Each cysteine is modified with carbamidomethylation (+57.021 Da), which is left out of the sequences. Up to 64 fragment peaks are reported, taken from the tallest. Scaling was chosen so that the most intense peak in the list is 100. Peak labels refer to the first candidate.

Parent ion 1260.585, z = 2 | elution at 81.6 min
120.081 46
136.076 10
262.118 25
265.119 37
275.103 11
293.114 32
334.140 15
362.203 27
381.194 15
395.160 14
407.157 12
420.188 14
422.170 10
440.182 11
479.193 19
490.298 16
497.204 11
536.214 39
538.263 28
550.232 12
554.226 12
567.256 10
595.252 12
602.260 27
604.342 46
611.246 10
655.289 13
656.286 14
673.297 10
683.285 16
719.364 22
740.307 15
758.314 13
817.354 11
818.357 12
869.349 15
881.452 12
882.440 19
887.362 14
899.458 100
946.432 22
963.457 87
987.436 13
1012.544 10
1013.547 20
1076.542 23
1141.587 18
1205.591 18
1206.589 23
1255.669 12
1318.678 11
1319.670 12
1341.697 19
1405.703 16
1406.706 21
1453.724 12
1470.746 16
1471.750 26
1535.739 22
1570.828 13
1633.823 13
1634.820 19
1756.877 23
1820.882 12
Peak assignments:
362.203 → y3 +TNK
490.298 → y4 +K
604.342 → y5 +N
719.364 → y6 +D
963.457 → y8 +PM[+15.9949]
1076.542 → y9 +L
1205.591 → y10 +E
1318.678 → y11 +I
1405.703 → y12 +S
1633.823 → y14 +VE
293.114 → b2 +EY
440.182 → b3 +F
497.204 → b4 +G
554.226 → b5 +G
758.314 → b7 +FG
887.362 → b8 +E
899.458 → y8-64
946.432 → y8-17
1012.544 → y9-64
1141.587 → y10-64
1341.697 → y12-64
1470.746 → y13-64
275.103 → b2-18
422.170 → b3-18
479.193 → b4-18
536.214 → b5-18
683.285 → b6-18
740.307 → b7-18
869.349 → b8-18
265.119 → a2
262.118 → internal FGG
334.140 → internal FGE
602.260 → internal PM[+15.9949]DNK
120.081 → imm F
136.076 → imm Y
1206.589 → y10 isotope
1319.670 → y11 isotope
1406.706 → y12 isotope
1471.750 → y13-64 isotope
1634.820 → y14 isotope
Candidate peptides:
  EYFGGFGEVESIELPM[+15.9949]DNKTNK 99%
PTMs: oxidation on M16 | Chemical formula: C111H166N26O39S | Monoisotopic mass: 2519.1526 Da | Bond coverage: 15 of 21 | Taxon: Homo sapiens | Neutral mass: 2519.155 Da | Order not shown by the fragments: E1-Y2, F6-G7, V9-E10, P15-M16, T20-K22

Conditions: The material is from Homo sapiens. The proteins were cleaved with trypsin. The technique used to fragment the peptides was HCD.